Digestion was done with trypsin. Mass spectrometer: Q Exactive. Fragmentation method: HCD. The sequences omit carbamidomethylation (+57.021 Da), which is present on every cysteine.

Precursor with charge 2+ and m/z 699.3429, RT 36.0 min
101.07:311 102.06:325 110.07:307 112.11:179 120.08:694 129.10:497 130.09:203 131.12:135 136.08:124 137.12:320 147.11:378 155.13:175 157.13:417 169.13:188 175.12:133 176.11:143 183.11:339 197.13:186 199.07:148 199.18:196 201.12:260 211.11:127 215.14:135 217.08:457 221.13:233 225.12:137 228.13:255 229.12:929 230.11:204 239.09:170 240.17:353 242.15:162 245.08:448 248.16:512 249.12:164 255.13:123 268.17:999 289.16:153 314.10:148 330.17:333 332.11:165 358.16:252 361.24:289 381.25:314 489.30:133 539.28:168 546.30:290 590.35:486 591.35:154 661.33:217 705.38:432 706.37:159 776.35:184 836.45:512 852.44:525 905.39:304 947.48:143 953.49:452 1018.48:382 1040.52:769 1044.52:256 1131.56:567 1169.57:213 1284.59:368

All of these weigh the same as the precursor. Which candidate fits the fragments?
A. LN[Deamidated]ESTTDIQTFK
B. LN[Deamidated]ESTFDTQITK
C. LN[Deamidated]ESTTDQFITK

B; LN[Deamidated]ESTFDTQITK.

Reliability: 0.99
Fragment ions:
229.12: b2
1040.52: y9
120.08: F immonium
852.44: y7
248.16: y2
129.10: y1-H2O
590.35: y5
953.49: y8
705.38: y6
147.11: y1
1284.59: y11
330.17: a3
102.06: E immonium
101.07: Q immonium
361.24: y3
201.12: a2
358.16: b3
1169.57: y10
130.09: y1-NH3
332.11: int N[Deamidated]ES
314.10: int N[Deamidated]ES-H2O
489.30: y4
211.11: b2-H2O